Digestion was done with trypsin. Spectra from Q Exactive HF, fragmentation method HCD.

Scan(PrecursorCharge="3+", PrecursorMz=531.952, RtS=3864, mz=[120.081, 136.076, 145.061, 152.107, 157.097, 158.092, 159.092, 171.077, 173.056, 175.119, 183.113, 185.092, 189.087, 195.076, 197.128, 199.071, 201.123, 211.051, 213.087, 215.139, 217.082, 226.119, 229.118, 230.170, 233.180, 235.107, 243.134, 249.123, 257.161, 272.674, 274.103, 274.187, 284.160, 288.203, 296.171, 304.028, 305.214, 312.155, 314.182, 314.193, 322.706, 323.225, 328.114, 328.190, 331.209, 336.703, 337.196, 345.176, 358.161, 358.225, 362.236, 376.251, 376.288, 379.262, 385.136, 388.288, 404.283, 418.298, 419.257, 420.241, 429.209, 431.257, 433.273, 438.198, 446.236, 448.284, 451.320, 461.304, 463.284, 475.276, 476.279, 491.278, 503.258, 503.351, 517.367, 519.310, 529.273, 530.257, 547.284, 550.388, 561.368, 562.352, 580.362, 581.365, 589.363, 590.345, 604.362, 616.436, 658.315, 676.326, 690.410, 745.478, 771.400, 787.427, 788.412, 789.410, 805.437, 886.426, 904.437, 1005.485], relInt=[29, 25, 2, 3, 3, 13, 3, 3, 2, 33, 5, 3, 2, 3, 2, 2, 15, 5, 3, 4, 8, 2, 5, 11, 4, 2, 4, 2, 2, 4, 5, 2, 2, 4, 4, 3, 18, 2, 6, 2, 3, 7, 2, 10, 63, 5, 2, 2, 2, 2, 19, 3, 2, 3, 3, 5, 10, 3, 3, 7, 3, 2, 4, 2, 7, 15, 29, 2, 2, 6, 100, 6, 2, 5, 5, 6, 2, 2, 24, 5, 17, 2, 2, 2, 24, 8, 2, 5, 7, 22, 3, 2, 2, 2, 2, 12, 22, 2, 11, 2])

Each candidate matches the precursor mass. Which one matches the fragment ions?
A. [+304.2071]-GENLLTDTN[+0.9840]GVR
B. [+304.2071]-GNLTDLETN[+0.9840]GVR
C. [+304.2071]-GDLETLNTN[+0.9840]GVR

Answer B: [+304.2071]-GNLTDLETN[+0.9840]GVR. Matched b and y ions stand at 7 for A, 14 for B and 7 for C.

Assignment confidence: confident, 99%
Annotated peaks: 145.061 -> N[+0.9840]G-CO internal, 157.097 -> GV internal, 158.092 -> y1-NH3, 173.056 -> N[+0.9840]G internal, 175.119 -> y1, 189.087 -> TD-CO internal, 197.128 -> LT-H2O internal, 199.071 -> TD-H2O internal, 201.123 -> DL-CO internal, 215.139 -> LT internal, 217.082 -> TD internal, 229.118 -> DL internal, 243.134 -> LE internal, 257.161 -> y2-NH3, 274.103 -> TN[+0.9840]G internal, 274.187 -> y2, 305.214 -> whole tag, 314.182 -> y3-NH3, 331.209 -> y3, 358.161 -> DLE internal, 362.236 -> b1, 429.209 -> y4-NH3, 446.236 -> y4, 448.284 -> a2, 476.279 -> b2, 529.273 -> y5-H2O, 530.257 -> y5-NH3, 547.284 -> y5, 561.368 -> a3, 589.363 -> b3, 658.315 -> y6-H2O, 676.326 -> y6, 690.410 -> b4, 771.400 -> y7-H2O, 787.427 -> b5-H2O, 788.412 -> b5-NH3, 789.410 -> y7, 805.437 -> b5, 886.426 -> y8-H2O, 904.437 -> y8, 1005.485 -> y9